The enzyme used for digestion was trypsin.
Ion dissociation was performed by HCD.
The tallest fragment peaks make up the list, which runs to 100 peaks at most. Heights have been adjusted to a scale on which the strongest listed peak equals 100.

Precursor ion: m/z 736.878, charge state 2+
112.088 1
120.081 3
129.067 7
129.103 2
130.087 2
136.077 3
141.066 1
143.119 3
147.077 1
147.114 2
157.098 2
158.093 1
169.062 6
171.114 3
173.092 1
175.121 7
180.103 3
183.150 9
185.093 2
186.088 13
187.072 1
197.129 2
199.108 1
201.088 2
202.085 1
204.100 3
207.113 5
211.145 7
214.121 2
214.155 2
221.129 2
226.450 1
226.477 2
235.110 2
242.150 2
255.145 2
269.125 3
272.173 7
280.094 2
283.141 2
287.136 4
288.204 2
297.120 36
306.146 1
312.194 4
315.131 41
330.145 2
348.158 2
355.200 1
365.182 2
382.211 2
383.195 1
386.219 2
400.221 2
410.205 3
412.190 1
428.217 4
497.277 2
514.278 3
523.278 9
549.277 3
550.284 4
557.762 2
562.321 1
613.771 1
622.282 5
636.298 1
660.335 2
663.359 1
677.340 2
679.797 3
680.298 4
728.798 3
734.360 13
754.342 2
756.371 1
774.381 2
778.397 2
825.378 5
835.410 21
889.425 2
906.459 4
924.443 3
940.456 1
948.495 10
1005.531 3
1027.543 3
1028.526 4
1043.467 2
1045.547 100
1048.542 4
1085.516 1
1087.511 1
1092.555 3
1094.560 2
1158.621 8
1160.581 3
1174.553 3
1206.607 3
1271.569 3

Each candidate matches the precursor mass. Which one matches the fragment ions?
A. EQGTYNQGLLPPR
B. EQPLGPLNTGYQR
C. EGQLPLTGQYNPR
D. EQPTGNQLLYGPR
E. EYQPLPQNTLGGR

C = EGQLPLTGQYNPR.

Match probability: 99%
Peak identities: 112.088 [imm R-NH3] | 136.077 [imm Y] | 158.093 [y(1)-NH3] | 169.062 [b(2)-H2O] | 175.121 [y(1)] | 183.150 [int. LP-CO] | 186.088 [int. GQ] | 187.072 [b(2)] | 211.145 [int. LP] | 214.155 [int. QL-CO] | 242.150 [int. QL] | 255.145 [y(2)-NH3] | 272.173 [y(2)] | 287.136 [a(3)] | 297.120 [b(3)-H2O] | 312.194 [int. PLT] | 315.131 [b(3)] | 386.219 [y(3)] | 400.221 [a(4)] | 410.205 [b(4)-H2O] | 428.217 [b(4)] | 497.277 [int. PLTGQ] | 514.278 [y(9)-H2O++] | 523.278 [y(9)++] | 549.277 [y(4)] | 660.335 [int. PLTGQY] | 663.359 [y(12)-H2O++] | 677.340 [y(5)] | 734.360 [y(6)] | 835.410 [y(7)] | 948.495 [y(8)] | 1027.543 [y(9)-H2O] | 1028.526 [y(9)-NH3] | 1045.547 [y(9)] | 1158.621 [y(10)]